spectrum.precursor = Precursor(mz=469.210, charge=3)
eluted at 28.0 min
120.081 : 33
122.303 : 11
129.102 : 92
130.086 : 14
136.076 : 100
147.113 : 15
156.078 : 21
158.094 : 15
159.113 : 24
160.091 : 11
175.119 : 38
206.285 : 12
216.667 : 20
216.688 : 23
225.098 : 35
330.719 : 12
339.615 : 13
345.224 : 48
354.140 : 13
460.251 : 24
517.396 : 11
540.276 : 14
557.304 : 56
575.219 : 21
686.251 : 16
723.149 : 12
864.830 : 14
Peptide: SHEM(+15.99)GQYPDGLR
Reliability: 99%
Elemental formula: C58H88N18O21S
Monoisotopic mass: 1404.6092 Da
Bonds covered: 7 of 11
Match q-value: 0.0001
Order taken from the database: S1-H2, M4-Q6, G10-L11
Assignments: 136.076 is imm(Y) | 557.304 is y5 | 345.224 is y3 | 175.119 is y1 | 225.098 is b2 | 460.251 is y4 | 686.251 is b6 | 158.094 is y1-NH3 | 540.276 is y5-NH3 | 354.140 is b3

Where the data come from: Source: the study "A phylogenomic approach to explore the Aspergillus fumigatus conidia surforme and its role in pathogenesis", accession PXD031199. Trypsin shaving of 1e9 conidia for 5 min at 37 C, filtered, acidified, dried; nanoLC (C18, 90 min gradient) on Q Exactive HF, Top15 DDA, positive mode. Proteolysis: trypsin. Source instrument: Q Exactive HF.